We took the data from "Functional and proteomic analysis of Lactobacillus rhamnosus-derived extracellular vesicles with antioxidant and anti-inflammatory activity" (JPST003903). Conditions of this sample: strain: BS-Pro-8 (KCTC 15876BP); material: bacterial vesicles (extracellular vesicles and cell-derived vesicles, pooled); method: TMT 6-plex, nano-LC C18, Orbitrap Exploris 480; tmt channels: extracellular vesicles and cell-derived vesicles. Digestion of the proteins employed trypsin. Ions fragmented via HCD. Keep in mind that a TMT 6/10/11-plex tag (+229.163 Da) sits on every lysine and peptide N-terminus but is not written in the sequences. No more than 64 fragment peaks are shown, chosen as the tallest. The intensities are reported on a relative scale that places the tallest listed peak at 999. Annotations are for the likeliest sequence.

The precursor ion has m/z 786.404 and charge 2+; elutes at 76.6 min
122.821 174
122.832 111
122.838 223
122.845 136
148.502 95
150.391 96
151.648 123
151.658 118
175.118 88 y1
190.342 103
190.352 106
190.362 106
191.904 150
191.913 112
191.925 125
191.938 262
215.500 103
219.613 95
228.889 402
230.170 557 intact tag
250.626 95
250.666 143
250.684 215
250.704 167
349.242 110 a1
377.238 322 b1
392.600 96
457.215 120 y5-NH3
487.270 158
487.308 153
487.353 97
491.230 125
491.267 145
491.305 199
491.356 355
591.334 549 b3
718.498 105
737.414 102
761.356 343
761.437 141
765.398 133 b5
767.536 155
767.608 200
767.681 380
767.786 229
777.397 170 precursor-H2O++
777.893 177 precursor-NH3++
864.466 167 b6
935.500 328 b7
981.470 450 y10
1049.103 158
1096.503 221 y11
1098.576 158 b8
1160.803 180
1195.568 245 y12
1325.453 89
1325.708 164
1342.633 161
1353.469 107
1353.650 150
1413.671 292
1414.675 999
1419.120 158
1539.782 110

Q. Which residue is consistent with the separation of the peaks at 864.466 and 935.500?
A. It works out to 71.034, which fits alanine (A) (residue mass 71.037).

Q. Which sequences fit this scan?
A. FVDSSVAYQGGGR
Confidence in the match: 99%

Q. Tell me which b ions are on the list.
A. b1, b3, b5, b6, b7 and b8.